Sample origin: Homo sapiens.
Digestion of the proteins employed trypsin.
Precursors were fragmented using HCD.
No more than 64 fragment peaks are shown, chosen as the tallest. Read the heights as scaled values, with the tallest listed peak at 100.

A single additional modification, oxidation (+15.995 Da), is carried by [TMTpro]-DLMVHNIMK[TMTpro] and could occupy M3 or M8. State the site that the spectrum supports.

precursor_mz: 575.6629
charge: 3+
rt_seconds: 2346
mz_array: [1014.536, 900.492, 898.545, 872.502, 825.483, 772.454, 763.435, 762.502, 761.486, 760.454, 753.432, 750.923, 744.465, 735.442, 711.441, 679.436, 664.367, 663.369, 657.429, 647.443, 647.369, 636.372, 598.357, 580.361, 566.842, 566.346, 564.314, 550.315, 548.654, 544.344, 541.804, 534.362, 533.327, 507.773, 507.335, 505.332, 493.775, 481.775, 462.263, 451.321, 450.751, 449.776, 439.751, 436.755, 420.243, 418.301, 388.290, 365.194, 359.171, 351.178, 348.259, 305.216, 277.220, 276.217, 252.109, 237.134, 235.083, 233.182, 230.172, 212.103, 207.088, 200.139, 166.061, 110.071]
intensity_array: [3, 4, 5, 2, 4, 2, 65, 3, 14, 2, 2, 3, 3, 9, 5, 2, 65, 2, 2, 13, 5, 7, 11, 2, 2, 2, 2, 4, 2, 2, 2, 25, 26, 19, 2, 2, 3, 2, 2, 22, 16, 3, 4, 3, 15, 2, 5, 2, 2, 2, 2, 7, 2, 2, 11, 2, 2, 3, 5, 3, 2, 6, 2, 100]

Localization to M8 is in line with b6 2+ at 507.773, b3 at 664.367 and b4 at 763.435; localization to M3 is not. The modification is on M8: [TMTpro]-DLMVHNIM[Oxidation]K[TMTpro].

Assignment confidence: very strong
Matched peaks:
ion	m/z
immonium H	110.07
b4	763.44
b3	664.37
b2	533.33
y2-CH4SO	534.36
y1	451.32
b6 2+	507.77
b5 2+	450.75
b1	420.24
y4-CH4SO	761.49
y3-CH4SO	647.44
HN internal	252.11
y2	598.36
a4	735.44
whole tag	305.22
a3	636.37
y3	711.44
y5-CH4SO	898.55
y4	825.48
b5	900.49
y5-CH4SO 2+	449.78
b6	1014.54
y5 2+	481.78
HNI internal	365.19
a2	505.33
b7 2+	564.31
VHN internal	351.18
a5	872.50
VH internal	237.13